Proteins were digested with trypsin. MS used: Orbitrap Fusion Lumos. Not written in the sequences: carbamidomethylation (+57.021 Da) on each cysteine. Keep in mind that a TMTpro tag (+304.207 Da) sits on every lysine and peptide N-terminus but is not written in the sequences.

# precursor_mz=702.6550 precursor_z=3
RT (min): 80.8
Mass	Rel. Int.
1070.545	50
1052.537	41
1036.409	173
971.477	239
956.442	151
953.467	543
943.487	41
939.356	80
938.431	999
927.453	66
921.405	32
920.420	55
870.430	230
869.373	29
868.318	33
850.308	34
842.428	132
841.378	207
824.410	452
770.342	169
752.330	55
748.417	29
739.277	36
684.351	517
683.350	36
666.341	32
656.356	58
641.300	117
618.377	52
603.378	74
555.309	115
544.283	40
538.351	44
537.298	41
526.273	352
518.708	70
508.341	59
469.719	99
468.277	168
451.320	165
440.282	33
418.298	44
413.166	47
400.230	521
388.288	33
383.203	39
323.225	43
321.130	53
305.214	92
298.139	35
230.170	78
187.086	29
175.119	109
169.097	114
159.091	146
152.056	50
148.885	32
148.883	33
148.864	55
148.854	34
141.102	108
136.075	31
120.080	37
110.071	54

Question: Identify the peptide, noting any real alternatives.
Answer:
1) YSEWTVPAEDGS[Phospho]PGAR, very strong

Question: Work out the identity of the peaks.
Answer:
136.075  imm Y
141.102  internal-PA-CO
159.091  imm W
169.097  internal-PA
175.119  y1+
298.139  internal-PAE
305.214  whole tag
383.203  y4-NH3+
400.230  y4+
413.166  internal-PAED
440.282  a1+
468.277  b1+
469.719  y10-H3PO4++
518.708  y10++
526.273  y6-H3PO4+
537.298  b2-H2O+
555.309  b2+
641.300  y7-H3PO4+
656.356  a3+
666.341  b3-H2O+
684.351  b3+
739.277  y7+
770.342  y8-H3PO4+
841.378  y9-H3PO4+
850.308  y8-H2O+
868.318  y8+
870.430  b4+
938.431  y10-H3PO4+
939.356  y9+
943.487  a5+
953.467  b5-H2O+
971.477  b5+
1036.409  y10+
1052.537  b6-H2O+
1070.545  b6+